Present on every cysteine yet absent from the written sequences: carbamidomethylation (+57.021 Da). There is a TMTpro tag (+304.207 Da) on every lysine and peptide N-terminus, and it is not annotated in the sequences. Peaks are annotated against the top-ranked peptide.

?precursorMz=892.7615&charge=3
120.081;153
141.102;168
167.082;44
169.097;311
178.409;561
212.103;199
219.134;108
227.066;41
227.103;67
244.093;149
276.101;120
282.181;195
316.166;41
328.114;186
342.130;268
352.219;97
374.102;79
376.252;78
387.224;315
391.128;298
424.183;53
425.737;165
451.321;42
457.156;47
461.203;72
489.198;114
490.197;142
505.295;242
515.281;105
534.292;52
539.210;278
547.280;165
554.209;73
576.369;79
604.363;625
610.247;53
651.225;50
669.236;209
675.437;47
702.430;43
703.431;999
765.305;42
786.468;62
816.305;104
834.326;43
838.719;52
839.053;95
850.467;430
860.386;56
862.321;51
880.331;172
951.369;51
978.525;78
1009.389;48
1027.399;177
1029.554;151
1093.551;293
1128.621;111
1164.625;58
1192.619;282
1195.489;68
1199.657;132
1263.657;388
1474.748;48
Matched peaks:
219.134,y2
387.224,y4
534.292,y5
376.252,b1
505.295,b2
604.363,b3
703.431,b4
850.467,b5
978.525,b6
1093.551,b7
1192.619,b8
1263.657,b9
1474.748,b11
786.468,b5-CH4SO
1029.554,b7-CH4SO
1128.621,b8-CH4SO
1199.657,b9-CH4SO
576.369,a3
675.437,a4
1164.625,a8
141.102,int(AP-CO)
169.097,int(AP)
212.103,int(PN)
227.103,int(PE)
244.093,int(QD)
276.101,int(M(ox)Q)
282.181,int(PAL)
316.166,int(FPA)
328.114,int(PDD)
342.130,int(DPE)
391.128,int(M(ox)QD)
424.183,int(PNPD)
457.156,int(DDPE)
489.198,int(PEDF)
490.197,int(VM(ox)QD)
539.210,int(PNPDD)
554.209,int(PDDPE)
669.236,int(PDDPED)
120.081,imm(F)
Proposed peptides:
#1 AEVVM(ox)QDVAPNPDDPEDFPALS (0.99)
Monoisotopic mass: 2675.2597 Da | Precursor mass error: +1.1 ppm | Share of listed intensity explained: 76% | Bonds covered: 13 of 21 | Species: Homo sapiens | Measured neutral mass: 2675.263 Da

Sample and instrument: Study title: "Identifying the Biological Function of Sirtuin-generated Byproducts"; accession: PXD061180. The sample derives from Homo sapiens. The sample: strain: HCT116; material: cell lysate; extract: soluble fraction after 48-58 °C heat gradient; multiplexed treatments: water control, O-acetyl-ADP-ribose, ADP-ribose, nicotinamide, NAD, AMP (1 mM each). Peptides were produced with trypsin as the protease. Setup: Orbitrap Fusion Lumos, HCD.